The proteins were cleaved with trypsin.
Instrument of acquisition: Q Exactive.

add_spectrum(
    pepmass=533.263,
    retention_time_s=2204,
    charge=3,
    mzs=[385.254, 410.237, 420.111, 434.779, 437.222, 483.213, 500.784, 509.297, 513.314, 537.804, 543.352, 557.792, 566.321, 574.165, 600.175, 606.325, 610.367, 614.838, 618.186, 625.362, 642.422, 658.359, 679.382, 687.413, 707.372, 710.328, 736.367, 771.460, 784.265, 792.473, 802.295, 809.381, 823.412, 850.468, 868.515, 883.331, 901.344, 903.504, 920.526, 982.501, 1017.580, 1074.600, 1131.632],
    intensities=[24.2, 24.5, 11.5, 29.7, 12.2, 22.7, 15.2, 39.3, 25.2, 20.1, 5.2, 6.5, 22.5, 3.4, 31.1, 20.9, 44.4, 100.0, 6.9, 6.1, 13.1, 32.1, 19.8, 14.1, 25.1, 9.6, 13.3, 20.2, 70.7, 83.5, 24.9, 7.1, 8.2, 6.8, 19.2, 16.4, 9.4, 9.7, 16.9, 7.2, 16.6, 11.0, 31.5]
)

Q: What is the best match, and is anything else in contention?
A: SPSPGGPQLS[+79.9663]PQLPR - high, 99%

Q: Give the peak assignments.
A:
- 385.254: y3
- 437.222: y7-NH3++
- 483.213: b6
- 509.297: y9-H3PO4++
- 513.314: y4
- 537.804: y10-H3PO4++
- 566.321: y11-H3PO4++
- 610.367: y5
- 614.838: y12-H3PO4++
- 658.359: y13-H3PO4++
- 679.382: y6-H3PO4
- 792.473: y7-H3PO4
- 920.526: y8-H3PO4
- 1017.580: y9-H3PO4
- 1074.600: y10-H3PO4
- 1131.632: y11-H3PO4

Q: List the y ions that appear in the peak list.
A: y3, y4 and y5.

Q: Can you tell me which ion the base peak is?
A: The peak at m/z 614.838 is the ion y12-H3PO4++, which here means the last 12 residues (PGGPQLSPQLPR), charge 2+ after loss of phosphoric acid.

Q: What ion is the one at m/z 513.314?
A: The signal at m/z 513.314 corresponds to y4, namely the last 4 residues (QLPR), charge 1+.